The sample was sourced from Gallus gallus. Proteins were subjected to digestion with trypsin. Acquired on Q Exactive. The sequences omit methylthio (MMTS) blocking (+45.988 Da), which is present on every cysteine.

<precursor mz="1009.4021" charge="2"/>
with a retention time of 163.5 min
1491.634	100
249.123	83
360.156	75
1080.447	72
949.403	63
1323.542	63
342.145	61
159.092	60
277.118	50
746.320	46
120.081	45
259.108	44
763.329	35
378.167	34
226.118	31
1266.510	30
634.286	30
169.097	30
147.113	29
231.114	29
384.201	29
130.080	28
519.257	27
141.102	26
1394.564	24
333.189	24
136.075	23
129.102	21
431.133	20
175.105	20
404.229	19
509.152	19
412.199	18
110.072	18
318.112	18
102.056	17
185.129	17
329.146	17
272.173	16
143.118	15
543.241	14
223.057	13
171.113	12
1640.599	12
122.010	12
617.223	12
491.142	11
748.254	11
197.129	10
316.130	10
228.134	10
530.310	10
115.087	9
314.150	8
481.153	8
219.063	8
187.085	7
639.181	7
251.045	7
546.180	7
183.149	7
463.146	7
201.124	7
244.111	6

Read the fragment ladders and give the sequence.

The precursor appears at m/z 1009.4021 with charge 2+; its neutral mass is 2016.790 Da.

For the y series, read from the C-terminus and start from water plus a proton (19.018):
y1 147.113: +128.095 = K
y2 333.189: +186.076 = W
y3 404.229: +71.040 = A
y4 519.257: +115.028 = D
y5 634.286: +115.029 = D
y6 763.329: +129.043 = E
y7 949.403: +186.074 = W
y8 1080.447: +131.044 = M
y9 1266.510: +186.063 = W
y10 1323.542: +57.032 = G
y11 1394.564: +71.022 = A
y12 1491.634: +97.070 = P
From the final y ion to the whole peptide (MH+): 526.16 = a gap (residues unknown)

The b ions, taken from the N-terminus, build up from a proton (1.007):
b2 277.118: +276.111 = a gap that may be E + F (this step gives no order)
b3 378.167: +101.049 = T

Across the two ladders, b 378.167 to the complement of y 1491.634: 149.00 = C(+45.99)

These singly charged ions give only part of the sequence: {276.111}TCPAGWMWEDDAWK.

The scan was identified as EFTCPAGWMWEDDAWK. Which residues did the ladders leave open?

EF accounts for the 276.111 gap (calc. 276.111).
Total: 2016.784 Da calculated, 2016.790 Da from the precursor.

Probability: 99%
Annotation:
* 102.056 = a1
* 120.081 = immonium F
* 129.102 = y1-H2O
* 141.102 = internal-PA-CO
* 147.113 = y1
* 159.092 = immonium W
* 169.097 = internal-PA
* 226.118 = internal-PAG
* 249.123 = a2
* 259.108 = b2-H2O
* 277.118 = b2
* 316.130 = internal-WE
* 333.189 = y2
* 360.156 = b3-H2O
* 378.167 = b3
* 404.229 = y3
* 412.199 = internal-PAGW
* 509.152 = b4-H2O
* 519.257 = y4
* 543.241 = internal-PAGWM
* 546.180 = internal-WEDD
* 634.286 = y5
* 746.320 = y12++
* 763.329 = y6
* 949.403 = y7
* 1080.447 = y8
* 1266.510 = y9
* 1323.542 = y10
* 1394.564 = y11
* 1491.634 = y12